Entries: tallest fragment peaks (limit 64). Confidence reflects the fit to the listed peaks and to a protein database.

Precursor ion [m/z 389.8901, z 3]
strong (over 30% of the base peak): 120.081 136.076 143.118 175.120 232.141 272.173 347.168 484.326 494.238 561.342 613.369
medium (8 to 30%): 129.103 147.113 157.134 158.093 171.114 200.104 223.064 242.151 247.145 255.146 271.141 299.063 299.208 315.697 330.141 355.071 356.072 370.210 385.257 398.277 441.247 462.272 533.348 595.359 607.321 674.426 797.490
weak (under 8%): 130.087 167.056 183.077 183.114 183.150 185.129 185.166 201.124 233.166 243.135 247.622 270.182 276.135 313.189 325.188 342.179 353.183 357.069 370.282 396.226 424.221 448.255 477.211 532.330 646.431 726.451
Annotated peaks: [(175.12, "y1+"), (232.14, "y2+"), (347.17, "y3+"), (494.24, "y4+"), (247.62, "y4++"), (607.32, "y5+"), (299.21, "b3+"), (398.28, "b4+"), (561.34, "b5+"), (674.43, "b6+"), (158.09, "y1-NH3+"), (330.14, "y3-NH3+"), (477.21, "y4-NH3+"), (370.28, "a4+"), (533.35, "a5+"), (646.43, "a6+"), (143.12, "internal GI-CO"), (171.11, "internal GI"), (270.18, "internal GIV"), (424.22, "internal YIF"), (120.08, "imm(F)"), (136.08, "imm(Y)")]
Ranking:
1. KGIVYIFN[+0.9840]GR	0.99
Modified residues: deamidation on N8
Calculated monoisotopic mass: 1166.6448 Da
Precursor error: +3.1 ppm
Intensity explained: 56%
Protein: Integrin alpha-V (ITGAV, P06756)
Position in protein: 400-409
Species: Homo sapiens
Observed mass: 1166.648 Da
Order taken from the database: K1-I3

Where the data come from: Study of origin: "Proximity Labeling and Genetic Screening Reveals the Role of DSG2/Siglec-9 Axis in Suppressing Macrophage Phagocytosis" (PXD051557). The sample was obtained from Homo sapiens. Conditions of this sample: strain: A375 melanoma cell line; material: cells; extract: streptavidin enrichment of biotinylated proteins. Digestion: trypsin. Instrument and fragmentation method: Q Exactive, HCD.